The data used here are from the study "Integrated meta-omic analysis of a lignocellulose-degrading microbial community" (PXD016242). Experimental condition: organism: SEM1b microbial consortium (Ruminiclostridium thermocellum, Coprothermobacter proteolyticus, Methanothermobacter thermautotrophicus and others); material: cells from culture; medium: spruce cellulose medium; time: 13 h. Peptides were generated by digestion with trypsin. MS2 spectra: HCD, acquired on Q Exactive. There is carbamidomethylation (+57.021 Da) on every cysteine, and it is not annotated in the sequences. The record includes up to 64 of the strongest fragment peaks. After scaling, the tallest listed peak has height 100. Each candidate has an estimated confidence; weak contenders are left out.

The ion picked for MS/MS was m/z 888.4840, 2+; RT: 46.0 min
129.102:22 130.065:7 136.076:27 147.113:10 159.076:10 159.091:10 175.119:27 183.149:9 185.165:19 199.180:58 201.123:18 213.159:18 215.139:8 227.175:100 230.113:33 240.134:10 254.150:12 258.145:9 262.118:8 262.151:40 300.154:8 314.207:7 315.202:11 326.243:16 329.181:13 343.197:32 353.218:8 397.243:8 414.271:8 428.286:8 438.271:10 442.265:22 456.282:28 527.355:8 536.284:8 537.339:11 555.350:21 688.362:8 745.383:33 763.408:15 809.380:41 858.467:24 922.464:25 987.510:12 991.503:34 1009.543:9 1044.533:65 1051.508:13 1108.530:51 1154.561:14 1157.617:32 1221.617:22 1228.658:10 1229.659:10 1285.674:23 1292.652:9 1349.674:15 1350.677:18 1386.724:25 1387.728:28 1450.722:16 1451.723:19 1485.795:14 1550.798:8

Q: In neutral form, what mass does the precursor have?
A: It comes to 1774.953 Da, via (m/z − 1.00728) × 2.

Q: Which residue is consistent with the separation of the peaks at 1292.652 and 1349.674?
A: The spacing of 57.022 matches glycine (G), whose residue mass is 57.021.

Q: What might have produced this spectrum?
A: ILVTGALGQ[+0.9840]IGSELTM[+15.9949]R [firm]

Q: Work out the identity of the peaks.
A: 175.119 [y1] | 199.180 [a2] | 227.175 [b2] | 230.113 [int. TGA] | 240.134 [int. VTG-H2O] | 258.145 [int. VTG] | 300.154 [int. LGQ[+0.9840]] | 314.207 [int. LVT] | 326.243 [b3] | 329.181 [int. VTGA] | 343.197 [int. TGAL] | 527.355 [a6] | 536.284 [y4] | 537.339 [b6-H2O] | 555.350 [b6] | 688.362 [y6-CH4SO] | 745.383 [y7-CH4SO] | 809.380 [y7] | 858.467 [y8-CH4SO] | 922.464 [y8] | 987.510 [y9-CH4SO] | 1044.533 [y10-CH4SO] | 1051.508 [y9] | 1108.530 [y10] | 1157.617 [y11-CH4SO] | 1221.617 [y11] | 1228.658 [y12-CH4SO] | 1229.659 [y12-CH4SO isotope] | 1285.674 [y13-CH4SO] | 1292.652 [y12] | 1349.674 [y13] | 1350.677 [y13 isotope] | 1386.724 [y14-CH4SO] | 1387.728 [y14-CH4SO isotope] | 1450.722 [y14] | 1451.723 [y14 isotope] | 1485.795 [y15-CH4SO]

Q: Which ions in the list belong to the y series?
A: y1, y4, y7, y8, y9, y10, y11, y12, y13 and y14.

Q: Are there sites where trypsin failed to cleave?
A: There are none.

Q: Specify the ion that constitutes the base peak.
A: The identity of the m/z 227.175 peak is b2: the first 2 residues (IL), charge 1+.